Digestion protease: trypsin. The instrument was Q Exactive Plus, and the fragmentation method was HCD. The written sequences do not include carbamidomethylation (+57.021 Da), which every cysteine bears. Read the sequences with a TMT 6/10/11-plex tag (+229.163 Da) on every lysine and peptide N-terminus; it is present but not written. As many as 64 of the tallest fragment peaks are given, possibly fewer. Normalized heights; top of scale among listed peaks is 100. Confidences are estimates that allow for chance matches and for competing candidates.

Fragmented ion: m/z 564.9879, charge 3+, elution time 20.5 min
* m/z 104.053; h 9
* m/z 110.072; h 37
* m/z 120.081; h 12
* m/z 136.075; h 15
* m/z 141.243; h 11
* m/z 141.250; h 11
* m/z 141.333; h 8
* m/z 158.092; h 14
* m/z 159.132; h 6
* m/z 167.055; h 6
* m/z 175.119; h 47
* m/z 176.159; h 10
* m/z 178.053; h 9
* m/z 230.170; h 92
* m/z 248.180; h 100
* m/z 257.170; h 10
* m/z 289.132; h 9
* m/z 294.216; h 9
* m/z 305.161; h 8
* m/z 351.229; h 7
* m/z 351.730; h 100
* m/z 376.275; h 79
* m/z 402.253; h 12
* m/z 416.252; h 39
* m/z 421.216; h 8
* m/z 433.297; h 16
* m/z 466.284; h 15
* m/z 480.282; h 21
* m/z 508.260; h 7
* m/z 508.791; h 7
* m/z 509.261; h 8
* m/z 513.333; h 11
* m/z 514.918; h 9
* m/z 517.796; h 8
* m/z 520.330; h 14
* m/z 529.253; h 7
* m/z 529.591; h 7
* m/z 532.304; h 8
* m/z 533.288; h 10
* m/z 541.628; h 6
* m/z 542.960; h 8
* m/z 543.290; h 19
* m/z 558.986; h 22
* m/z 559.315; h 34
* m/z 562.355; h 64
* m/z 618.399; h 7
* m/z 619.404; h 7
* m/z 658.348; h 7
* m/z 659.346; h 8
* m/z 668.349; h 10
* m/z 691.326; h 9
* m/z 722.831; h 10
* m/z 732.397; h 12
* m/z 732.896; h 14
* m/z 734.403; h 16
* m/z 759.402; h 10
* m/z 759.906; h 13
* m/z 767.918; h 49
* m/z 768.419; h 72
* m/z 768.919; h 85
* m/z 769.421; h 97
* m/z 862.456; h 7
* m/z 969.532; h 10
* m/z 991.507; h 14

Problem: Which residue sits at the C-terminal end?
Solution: The residue is lysine (K).

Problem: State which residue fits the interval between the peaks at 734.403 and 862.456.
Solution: Gap of 128.053 observed, consistent with residue mass 128.059 for glutamine (Q).

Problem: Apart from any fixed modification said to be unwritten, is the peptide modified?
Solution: No modifications to list.

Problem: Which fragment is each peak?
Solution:
| m/z | ion |
|---|---|
| 376.275 | y1 +K |
| 562.355 | y2 +W |
| 734.403 | y4 +GD |
| 862.456 | y5 +Q |
| 991.507 | y6 +E |
| 294.216 | b1^2 +K |
| 351.730 | b2^2 +D |
| 416.252 | b3^2 +E |
| 480.282 | b4^2 +Q |
| 508.791 | b5^2 +G |
| 659.346 | b7^2 +DW |
| 558.986 | p-18^3 |
| 559.315 | p-17^3 |
| 230.170 | tag ion |

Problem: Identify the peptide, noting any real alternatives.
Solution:
1) KDEQGDWK [near certain]

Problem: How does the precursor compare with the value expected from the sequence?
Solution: Expected m/z 564.9890; deviation -1.9 ppm.

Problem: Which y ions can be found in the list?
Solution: y1, y2, y4, y5 and y6.

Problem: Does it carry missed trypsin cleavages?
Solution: 1, after K1.

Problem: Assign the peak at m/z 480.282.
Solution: Peak m/z 480.282 -> b4^2: the first 4 residues (KDEQ), charge 2+.